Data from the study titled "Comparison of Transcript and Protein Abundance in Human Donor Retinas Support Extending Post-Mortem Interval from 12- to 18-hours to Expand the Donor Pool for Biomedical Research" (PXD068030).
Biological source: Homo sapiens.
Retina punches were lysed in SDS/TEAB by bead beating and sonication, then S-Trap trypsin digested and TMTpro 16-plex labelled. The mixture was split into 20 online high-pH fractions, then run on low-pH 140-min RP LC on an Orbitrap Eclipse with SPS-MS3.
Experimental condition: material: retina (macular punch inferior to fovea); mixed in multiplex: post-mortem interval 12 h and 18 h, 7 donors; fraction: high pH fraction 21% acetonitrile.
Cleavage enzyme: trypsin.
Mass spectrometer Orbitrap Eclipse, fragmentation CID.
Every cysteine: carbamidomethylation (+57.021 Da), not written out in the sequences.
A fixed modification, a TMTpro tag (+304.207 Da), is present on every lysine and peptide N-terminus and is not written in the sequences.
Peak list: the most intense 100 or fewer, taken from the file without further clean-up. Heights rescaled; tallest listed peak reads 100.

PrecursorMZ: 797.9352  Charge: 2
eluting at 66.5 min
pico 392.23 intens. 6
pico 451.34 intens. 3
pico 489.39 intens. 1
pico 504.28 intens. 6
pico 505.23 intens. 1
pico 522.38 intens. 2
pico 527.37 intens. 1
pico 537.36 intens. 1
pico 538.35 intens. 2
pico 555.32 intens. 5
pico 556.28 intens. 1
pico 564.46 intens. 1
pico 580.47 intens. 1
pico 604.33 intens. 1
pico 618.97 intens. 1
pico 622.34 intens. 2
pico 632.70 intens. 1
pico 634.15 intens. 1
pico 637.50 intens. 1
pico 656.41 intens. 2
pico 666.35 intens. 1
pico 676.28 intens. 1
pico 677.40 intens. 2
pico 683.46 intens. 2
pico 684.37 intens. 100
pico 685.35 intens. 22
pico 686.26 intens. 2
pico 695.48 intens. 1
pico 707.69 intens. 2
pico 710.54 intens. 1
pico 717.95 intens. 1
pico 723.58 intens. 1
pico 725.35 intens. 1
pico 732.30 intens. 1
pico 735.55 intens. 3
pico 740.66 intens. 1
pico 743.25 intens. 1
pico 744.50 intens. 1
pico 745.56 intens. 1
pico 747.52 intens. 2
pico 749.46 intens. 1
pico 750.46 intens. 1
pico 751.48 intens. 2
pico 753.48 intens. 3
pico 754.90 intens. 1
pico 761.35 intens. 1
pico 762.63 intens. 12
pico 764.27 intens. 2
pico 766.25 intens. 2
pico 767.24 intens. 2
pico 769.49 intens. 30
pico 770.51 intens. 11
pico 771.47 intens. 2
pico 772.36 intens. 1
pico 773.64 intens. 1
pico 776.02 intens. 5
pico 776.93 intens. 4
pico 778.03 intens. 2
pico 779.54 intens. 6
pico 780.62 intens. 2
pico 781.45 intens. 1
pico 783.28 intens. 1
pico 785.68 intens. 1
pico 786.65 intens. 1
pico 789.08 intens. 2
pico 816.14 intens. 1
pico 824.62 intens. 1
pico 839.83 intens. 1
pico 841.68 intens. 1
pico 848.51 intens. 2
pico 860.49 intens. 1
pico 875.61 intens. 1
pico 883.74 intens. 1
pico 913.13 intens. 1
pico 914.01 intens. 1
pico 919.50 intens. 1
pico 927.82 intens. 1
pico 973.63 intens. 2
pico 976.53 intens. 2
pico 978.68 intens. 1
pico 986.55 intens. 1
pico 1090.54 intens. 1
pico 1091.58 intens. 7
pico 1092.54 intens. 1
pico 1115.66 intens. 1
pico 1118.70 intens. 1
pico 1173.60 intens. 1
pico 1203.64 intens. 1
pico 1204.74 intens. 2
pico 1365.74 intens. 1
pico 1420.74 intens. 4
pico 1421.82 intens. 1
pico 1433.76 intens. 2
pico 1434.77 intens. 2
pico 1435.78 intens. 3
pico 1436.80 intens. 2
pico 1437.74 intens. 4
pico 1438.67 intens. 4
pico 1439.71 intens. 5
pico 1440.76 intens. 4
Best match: STEILQDLTDR [probable]
Mods: only the fixed ones
Precursor error: +1.5 ppm
Cleavages seen: 5 of 10
Taxon: Homo sapiens
Precursor neutral mass: 1593.856 Da
Order taken from the database: T2-E3, Q6-D7, L8-D10
What each peak is:
m/z 504.28: y4
m/z 604.33: b3-H2O
m/z 622.34: b3
m/z 848.51: b5
m/z 1091.58: b7
m/z 1203.64: y10
m/z 1420.74: b10